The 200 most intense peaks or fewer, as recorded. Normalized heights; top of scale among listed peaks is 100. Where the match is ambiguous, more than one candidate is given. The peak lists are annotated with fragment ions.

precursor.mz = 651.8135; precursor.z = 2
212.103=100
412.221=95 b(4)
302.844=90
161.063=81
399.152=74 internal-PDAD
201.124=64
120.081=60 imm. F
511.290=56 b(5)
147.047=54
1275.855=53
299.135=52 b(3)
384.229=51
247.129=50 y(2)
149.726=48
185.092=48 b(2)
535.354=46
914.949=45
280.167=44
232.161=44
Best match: SPNIVFPDADLD
How sure: 90%
Elemental formula: C58H87N13O21
Calculated mass: 1301.6139 Da
Cleavages seen: 5 of 11
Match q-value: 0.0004
Peptide ends: one end was not made by the enzyme
Stretches of unproven order: S1-P2, F6-D10, L11-D12

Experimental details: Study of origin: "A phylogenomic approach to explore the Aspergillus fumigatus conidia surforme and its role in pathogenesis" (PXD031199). Experimental condition: material: conidial surface peptides (trypsin shaving); medium: potato dextrose agar. Protease for the digest: trypsin. Spectra from Q Exactive HF.